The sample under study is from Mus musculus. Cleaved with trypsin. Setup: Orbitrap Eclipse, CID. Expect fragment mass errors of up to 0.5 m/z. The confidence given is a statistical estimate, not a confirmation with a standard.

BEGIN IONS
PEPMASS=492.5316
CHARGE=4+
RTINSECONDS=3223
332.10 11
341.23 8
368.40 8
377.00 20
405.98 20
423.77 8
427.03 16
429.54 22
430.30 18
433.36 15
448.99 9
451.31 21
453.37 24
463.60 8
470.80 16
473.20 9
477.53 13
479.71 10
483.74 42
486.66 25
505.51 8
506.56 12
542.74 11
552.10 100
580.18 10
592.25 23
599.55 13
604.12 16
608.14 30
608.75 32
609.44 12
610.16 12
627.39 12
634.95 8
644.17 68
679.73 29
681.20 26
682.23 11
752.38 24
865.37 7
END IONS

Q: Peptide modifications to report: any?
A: Yes, it carries a TMTpro tag on the N-terminus and a TMTpro tag on K12.

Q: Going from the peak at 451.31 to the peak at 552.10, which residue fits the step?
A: A gap of 100.79 fits threonine (T), residue mass 101.05.

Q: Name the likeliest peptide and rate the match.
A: (+304.21)-MSSAALIHHYTK(+304.21) [0.99]

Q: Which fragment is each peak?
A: {"552.10": "y2", "644.17": "y8++", "608.75": "y7++", "679.73": "y9++", "681.20": "b4", "453.37": "y9+++", "752.38": "b5", "592.25": "b3-H2O", "451.31": "y1", "405.98": "y7+++", "433.36": "b6++", "610.16": "b3", "682.23": "b4 M+1", "634.95": "y8-H2O++", "368.40": "y6+++", "865.37": "b6"}

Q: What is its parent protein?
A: 4-hydroxy-2-oxoglutarate aldolase, mitochondrial (Hoga1, Q9DCU9), residues 139 to 150.

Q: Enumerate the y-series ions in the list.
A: y1, y2, y6, y7, y8 and y9.

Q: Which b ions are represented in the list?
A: b3, b4, b5 and b6.